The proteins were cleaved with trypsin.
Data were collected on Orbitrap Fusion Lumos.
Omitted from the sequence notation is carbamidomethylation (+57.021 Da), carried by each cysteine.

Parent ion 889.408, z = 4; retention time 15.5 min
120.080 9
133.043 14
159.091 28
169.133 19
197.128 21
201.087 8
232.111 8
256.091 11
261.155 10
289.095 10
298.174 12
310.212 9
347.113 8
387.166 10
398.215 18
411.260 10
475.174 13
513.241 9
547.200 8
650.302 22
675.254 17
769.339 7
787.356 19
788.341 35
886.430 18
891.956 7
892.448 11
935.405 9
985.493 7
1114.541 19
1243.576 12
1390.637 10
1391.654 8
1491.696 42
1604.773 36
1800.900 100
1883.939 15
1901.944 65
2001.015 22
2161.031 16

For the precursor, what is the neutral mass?
In daltons, 3553.603, from (m/z − 1.00728) × 4.

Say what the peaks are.
120.080 is F immonium, 133.043 is C(cam) immonium, 159.091 is W immonium, 169.133 is PV-CO internal, 197.128 is PV internal, 201.087 is b2, 261.155 is y2, 289.095 is CQ internal, 298.174 is VTP internal, 310.212 is PVL internal, 387.166 is b3, 398.215 is y3, 411.260 is TPVL internal, 475.174 is WCQ internal, 513.241 is y4, 547.200 is b4, 650.302 is y5, 675.254 is b5, 769.339 is y6-H2O, 787.356 is y6, 788.341 is b6, 886.430 is y7, 891.956 is y15-H2O²⁺, 892.448 is y15-NH3²⁺, 935.405 is b7, 985.493 is y8, 1114.541 is y9, 1243.576 is y10, 1390.637 is y11, 1491.696 is y12, 1604.773 is y13, 1800.900 is y15, 1883.939 is y16-H2O, 1901.944 is y16, 2001.015 is y17, 2161.031 is y18

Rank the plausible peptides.
1) AEWCQIFDGTDACVTPVLTFEEVVHHDHNK	99%

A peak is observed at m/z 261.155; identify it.
m/z 261.155, ion y2, the last 2 residues (NK), charge 1+.

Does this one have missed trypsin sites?
No site was missed.